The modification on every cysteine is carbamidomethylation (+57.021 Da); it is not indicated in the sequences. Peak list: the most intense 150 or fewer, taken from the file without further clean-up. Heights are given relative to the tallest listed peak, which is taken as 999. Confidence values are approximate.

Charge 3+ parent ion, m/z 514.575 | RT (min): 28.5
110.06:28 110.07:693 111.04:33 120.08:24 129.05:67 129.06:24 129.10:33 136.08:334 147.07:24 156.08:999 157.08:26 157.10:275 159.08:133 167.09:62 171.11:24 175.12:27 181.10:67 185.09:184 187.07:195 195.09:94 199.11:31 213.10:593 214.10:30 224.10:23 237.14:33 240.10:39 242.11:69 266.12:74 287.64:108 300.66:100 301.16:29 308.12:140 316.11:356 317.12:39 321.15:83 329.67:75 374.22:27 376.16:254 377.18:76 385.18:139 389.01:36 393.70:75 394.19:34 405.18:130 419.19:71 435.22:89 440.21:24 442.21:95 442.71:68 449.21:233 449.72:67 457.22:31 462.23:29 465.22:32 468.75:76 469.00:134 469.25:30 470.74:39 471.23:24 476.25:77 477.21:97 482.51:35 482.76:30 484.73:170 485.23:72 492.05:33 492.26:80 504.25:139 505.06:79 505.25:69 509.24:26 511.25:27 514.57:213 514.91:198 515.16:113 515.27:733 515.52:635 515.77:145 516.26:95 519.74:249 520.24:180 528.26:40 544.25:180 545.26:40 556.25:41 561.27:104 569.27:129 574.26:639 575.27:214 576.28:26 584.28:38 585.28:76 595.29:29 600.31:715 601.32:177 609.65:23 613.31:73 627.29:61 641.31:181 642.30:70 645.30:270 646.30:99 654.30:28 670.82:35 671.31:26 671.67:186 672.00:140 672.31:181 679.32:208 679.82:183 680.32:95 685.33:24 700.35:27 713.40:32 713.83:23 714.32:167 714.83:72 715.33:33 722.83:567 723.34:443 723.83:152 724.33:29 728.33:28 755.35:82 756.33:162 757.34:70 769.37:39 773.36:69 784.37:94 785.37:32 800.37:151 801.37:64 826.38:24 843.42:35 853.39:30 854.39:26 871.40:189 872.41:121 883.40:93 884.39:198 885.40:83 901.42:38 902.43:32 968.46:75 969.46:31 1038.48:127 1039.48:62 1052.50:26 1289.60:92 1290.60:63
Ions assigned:
  156.08 y1
  213.10 y2
  376.16 y3
  477.21 y4
  574.26 y5
  287.64 y5++
  645.30 y6
  773.36 y7
  901.42 y8
  1038.48 y9
  519.74 y9++
  569.27 y10++
  679.32 y12++
  722.83 y13++
  185.09 b2
  242.11 b3
  405.18 b4
  504.25 b5
  641.31 b6
  321.15 b6++
  769.37 b7
  385.18 b7++
  449.21 b8++
  968.46 b9
  484.73 b9++
  195.09 y2-H2O
  556.25 y5-H2O
  627.29 y6-H2O
  755.35 y7-H2O
  756.33 y7-NH3
  883.40 y8-H2O
  884.39 y8-NH3
  442.21 y8-H2O++
  713.83 y13-H2O++
  714.32 y13-NH3++
  224.10 b3-H2O
  440.21 b8-H2O++
  157.10 a2
  476.25 a5
  613.31 a6
  514.57 p+++
  171.11 internal PT-CO
  181.10 internal PT-H2O
  199.11 internal PT
  237.14 internal VH
  266.12 internal HQ
  308.12 internal SGY
  419.19 internal PTYG
  457.22 internal GYVH
  465.22 internal HQQA
  528.26 internal YVHQ
  110.07 imm H
  136.08 imm Y
  214.10 y2 isotope
  442.71 y8-H2O++ isotope
  449.72 b8++ isotope
  485.23 b9++ isotope
  505.25 b5 isotope
  514.91 p+++ isotope
  520.24 y9++ isotope
  575.27 y5 isotope
  642.30 b6 isotope
  646.30 y6 isotope
  679.82 y12++ isotope
  680.32 y12++ 2nd isotope
  714.83 y13-NH3++ isotope
  715.33 y13-NH3++ 2nd isotope
  723.34 y13++ isotope
  723.83 y13++ 2nd isotope
  724.33 y13++ 3rd isotope
  757.34 y7-NH3 isotope
  885.40 y8-NH3 isotope
  902.43 y8 isotope
  969.46 b9 isotope
  1039.48 y9 isotope
Sequence: PSGYVHQQAPTYGH [99%]
PTMs: none
Chemical formula: C69H96N20O21
Monoisotopic mass: 1540.7059 Da
Intensity explained: 62%
Backbone bonds with an ion: 13 of 13
Protein: Mediator of RNA polymerase II transcription subunit 12 (MED12, Q93074)
Residues: 1995-2008
Measured neutral mass: 1540.703 Da
Order not shown by the fragments: none

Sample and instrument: The origin of the sample is Homo sapiens. Ion dissociation was performed by HCD.